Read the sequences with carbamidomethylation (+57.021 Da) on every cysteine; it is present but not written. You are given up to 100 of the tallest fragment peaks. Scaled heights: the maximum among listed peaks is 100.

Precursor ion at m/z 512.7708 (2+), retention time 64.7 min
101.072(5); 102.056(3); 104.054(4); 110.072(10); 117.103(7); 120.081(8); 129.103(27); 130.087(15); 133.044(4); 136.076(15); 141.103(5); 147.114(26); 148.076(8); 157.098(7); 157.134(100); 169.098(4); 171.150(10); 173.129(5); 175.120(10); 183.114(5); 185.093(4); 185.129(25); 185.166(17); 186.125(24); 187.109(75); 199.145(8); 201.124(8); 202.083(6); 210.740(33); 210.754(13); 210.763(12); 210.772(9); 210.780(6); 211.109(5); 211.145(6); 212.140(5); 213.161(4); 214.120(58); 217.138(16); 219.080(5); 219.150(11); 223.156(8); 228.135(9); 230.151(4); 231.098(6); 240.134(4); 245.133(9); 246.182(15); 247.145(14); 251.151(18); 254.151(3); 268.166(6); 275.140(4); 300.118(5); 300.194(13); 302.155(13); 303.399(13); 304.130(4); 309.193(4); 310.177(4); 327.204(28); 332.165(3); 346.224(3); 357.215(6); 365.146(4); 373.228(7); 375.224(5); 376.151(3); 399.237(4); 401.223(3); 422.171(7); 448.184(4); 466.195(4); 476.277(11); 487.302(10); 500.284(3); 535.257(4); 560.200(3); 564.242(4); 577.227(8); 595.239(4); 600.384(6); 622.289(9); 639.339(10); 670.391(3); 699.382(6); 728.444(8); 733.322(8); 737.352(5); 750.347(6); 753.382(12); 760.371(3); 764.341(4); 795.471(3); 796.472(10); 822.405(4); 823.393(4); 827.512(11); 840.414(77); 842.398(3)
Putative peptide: ALSNYTEVK (99%)
Precursor mass error: +3.3 ppm
Matched intensity: 33%
Cleavages seen: 7 of 8
Observed mass: 1023.527 Da
Termini: one end was not made by the enzyme
Order taken from the database: A1-L2
Matched peaks: 102.056 [immonium E], 129.103 [y1-H2O], 130.087 [y1-NH3], 136.076 [immonium Y], 147.114 [y1], 157.134 [a2], 185.129 [b2], 246.182 [y2], 254.151 [b3-H2O], 357.215 [y3-H2O], 365.146 [internal-SNY], 375.224 [y3], 466.195 [internal-SNYT], 476.277 [y4], 639.339 [y5], 753.382 [y6], 822.405 [y7-H2O], 823.393 [y7-NH3], 840.414 [y7]

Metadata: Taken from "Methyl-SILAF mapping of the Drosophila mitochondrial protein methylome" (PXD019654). This sample is of Drosophila melanogaster origin. Protease: trypsin. Fragmented using HCD.